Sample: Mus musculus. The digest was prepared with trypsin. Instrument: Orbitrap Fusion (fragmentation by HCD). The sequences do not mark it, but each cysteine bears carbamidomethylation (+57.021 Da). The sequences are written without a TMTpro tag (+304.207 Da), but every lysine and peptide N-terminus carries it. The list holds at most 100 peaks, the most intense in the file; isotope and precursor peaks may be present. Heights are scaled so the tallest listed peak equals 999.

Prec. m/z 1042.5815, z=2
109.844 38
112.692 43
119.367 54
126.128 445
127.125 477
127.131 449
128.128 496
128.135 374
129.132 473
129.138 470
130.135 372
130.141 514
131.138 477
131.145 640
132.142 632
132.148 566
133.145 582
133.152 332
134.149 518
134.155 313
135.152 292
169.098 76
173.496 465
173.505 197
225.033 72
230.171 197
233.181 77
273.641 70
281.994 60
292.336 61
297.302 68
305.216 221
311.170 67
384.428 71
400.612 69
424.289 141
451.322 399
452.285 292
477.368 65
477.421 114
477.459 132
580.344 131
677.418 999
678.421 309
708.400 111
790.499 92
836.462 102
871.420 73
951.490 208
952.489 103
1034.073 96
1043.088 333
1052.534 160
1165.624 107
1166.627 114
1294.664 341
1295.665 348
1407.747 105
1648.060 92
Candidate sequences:
1. FGAQQDTIEIPEK: 99%
PTMs: only the fixed ones; Molecular formula: C81[13C]14H152N18[15N]4O29; Error: +1.8 ppm; Bond coverage: 10 of 12; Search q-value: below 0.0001; Observed mass: 2083.148 Da
Ion assignments: reporter ion at 126.13; reporter ion at 127.13; reporter ion at 127.13; reporter ion at 128.13; reporter ion at 128.14; reporter ion at 129.13; reporter ion at 129.14; reporter ion at 130.14; reporter ion at 130.14; reporter ion at 131.14; reporter ion at 131.15; reporter ion at 132.14; reporter ion at 132.15; reporter ion at 133.15; reporter ion at 133.15; reporter ion at 134.15; reporter ion at 134.16; reporter ion at 135.15; tag ion at 305.22; a1 at 424.29; y1 at 451.32; b1 at 452.29; b3 at 580.34; y3 at 677.42; y3 13C at 678.42; b4 at 708.40; y4 at 790.50; b5 at 836.46; b6 at 951.49; b6 13C at 952.49; precursor-NH3(2+) at 1034.07; b7 at 1052.53; b8 at 1165.62; b8 13C at 1166.63; b9 at 1294.66; b9 13C at 1295.67; b10 at 1407.75